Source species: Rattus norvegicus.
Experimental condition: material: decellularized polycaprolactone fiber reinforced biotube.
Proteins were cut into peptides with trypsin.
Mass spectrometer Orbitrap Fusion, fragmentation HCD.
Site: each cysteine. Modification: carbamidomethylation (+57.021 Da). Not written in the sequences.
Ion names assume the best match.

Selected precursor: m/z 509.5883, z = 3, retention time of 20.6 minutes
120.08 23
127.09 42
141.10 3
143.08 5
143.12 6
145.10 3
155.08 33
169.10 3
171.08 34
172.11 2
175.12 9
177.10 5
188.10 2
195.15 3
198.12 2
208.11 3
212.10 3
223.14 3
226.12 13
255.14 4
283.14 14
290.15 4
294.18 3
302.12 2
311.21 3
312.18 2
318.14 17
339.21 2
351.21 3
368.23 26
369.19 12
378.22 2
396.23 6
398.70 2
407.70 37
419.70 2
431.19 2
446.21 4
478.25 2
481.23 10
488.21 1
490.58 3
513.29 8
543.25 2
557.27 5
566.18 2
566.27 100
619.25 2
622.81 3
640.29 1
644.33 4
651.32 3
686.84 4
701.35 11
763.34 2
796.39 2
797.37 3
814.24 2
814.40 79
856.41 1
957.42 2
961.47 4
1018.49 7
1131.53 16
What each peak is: {"immonium F": 120.08, "a2": 127.09, "PA-CO internal": 141.10, "P[Oxidation]G-CO internal": 143.08, "b2": 155.08, "PA internal": 169.10, "P[Oxidation]G internal": 171.08, "y1": 175.12, "a3": 198.12, "b3-H2O": 208.11, "b3": 226.12, "a4": 255.14, "b4": 283.14, "y2": 312.18, "P[Oxidation]GF internal": 318.14, "y7 2+": 407.70, "P[Oxidation]GM[Oxidation]K internal": 446.21, "y8 2+": 481.23, "P[Oxidation]GFP[Oxidation]G internal": 488.21, "y14 3+": 490.58, "y10 2+": 566.27, "y11 2+": 622.81, "P[Oxidation]GM[Oxidation]KGH internal": 640.29, "y5": 644.33, "y12 2+": 651.32, "y13 2+": 686.84, "y6": 701.35, "y7-NH3": 797.37, "y7": 814.40, "y8": 961.47, "y9": 1018.49, "y10": 1131.53}
Call: GPAGIP[Oxidation]GFP[Oxidation]GM[Oxidation]KGHR, 85%
Modifications: oxidation on P6, oxidation on P9 and oxidation on M11; Elemental formula: C66H103N21O19S; Calculated monoisotopic mass: 1525.7460 Da; Matched intensity: 80%; Backbone bonds with an ion: 12 of 14; Order not fixed by the main ion series: M11-G13